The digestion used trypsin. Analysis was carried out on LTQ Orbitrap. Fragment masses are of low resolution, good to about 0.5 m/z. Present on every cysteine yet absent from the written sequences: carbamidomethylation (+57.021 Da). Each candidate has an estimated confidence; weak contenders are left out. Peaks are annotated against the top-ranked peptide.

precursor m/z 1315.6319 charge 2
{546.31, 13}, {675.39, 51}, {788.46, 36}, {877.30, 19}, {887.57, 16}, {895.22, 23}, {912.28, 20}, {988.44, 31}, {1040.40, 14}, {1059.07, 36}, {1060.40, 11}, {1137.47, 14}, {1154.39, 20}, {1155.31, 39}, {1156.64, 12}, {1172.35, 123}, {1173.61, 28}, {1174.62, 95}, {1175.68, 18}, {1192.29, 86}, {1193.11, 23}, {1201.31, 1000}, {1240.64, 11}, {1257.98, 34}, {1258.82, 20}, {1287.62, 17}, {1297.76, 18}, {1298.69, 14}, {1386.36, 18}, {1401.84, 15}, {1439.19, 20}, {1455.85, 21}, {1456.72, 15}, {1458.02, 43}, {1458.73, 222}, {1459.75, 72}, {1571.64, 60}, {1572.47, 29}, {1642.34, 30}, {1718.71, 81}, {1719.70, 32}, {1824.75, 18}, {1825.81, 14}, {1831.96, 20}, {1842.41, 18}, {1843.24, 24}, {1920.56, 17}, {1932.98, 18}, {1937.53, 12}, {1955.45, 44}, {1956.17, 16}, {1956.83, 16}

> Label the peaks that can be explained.
675.39 y_5 | 788.46 y_6 +I | 988.44 y_8 +TV | 1174.62 y_10 +GE | 1458.73 y_13 +GNL | 1571.64 y_14 +I | 1718.71 y_15 +F | 1201.31 y_21²⁺ | 1257.98 y_22²⁺ +N | 1172.35 b_10 | 1192.29 y_21-H2O²⁺ | 895.22 b_8-NH3 | 1155.31 b_10-NH3 | 1175.68 y_10+i | 1459.75 y_13+i | 1572.47 y_14+i | 1719.70 y_15+i

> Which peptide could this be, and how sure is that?
1) DNPPCNTLFIGNLGETVIEEELR | 0.99

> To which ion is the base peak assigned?
m/z 1201.31 is identified as y_21²⁺, representing the last 21 residues (PPCNTLFIGNLGETVIEEELR), charge 2+.

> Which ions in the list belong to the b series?
b10.